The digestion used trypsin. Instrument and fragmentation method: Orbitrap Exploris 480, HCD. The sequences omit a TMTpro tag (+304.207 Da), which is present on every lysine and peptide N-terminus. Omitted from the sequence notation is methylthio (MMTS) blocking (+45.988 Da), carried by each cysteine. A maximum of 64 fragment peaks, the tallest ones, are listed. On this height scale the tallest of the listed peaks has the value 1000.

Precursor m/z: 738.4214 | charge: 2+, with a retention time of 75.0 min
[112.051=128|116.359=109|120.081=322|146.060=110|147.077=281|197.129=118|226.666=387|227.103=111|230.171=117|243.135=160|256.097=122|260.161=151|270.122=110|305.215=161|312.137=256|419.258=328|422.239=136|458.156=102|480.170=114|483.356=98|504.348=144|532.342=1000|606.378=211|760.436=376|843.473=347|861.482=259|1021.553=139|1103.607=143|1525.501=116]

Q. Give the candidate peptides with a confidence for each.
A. NIPMTLELLQ (0.99)

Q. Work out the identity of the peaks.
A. {"y(1)": 147.077, "y(2)-NH3": 243.135, "y(2)": 260.161, "intact tag": 305.215, "b(1)": 419.258, "a(2)": 504.348, "b(2)": 532.342, "b(4)": 760.436, "b(5)-H2O": 843.473, "b(5)": 861.482, "b(7)": 1103.607}

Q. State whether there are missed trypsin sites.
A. There are none.

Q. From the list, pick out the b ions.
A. b1, b2, b4, b5 and b7.